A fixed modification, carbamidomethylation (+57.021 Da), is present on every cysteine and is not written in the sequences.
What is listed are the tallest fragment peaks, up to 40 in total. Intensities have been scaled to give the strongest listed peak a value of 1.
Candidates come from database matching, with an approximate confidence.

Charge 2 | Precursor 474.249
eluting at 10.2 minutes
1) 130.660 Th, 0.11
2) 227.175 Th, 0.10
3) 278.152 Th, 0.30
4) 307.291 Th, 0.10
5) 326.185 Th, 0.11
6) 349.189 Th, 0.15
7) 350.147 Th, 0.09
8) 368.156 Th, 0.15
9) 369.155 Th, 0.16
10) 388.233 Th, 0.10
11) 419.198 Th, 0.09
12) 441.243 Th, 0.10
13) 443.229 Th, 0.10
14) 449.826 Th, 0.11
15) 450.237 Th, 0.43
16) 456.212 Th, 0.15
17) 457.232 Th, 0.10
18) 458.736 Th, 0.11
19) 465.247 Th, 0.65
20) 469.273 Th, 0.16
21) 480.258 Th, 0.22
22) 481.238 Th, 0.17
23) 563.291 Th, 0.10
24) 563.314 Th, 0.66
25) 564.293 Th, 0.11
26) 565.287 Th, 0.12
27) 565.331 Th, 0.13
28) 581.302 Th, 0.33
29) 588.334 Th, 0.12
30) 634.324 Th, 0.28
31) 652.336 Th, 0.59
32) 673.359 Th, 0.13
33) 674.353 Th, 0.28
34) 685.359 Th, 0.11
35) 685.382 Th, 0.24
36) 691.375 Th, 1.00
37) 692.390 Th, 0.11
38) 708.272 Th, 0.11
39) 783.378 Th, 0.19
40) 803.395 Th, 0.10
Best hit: QQQLTAMK
Confidence in the match: very high, 99%
Calculated monoisotopic mass: 946.4906 Da
Matched intensity: 62%
Residues whose order the peaks leave open: M7-K8
Fragment ions:
691.375  y6
563.314  y5
465.247  precursor-H2O++
652.336  b6-H2O
450.237  y4
581.302  b5-H2O
278.152  y2
674.353  y6-NH3
480.258  b4-H2O
783.378  b7-H2O
481.238  b4-NH3
349.189  y3
368.156  b3-NH3
673.359  y6-H2O

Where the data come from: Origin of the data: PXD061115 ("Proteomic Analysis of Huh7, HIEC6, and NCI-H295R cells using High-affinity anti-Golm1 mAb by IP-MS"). The biological material was derived from Homo sapiens. Conditions of this sample: strain: HIEC-6; treatment: anti-Golm1 (GP73) antibody pull-down; extract: immunoprecipitation. Proteins were subjected to digestion with trypsin. The spectra were recorded on Bruker Daltonics timsTOF series.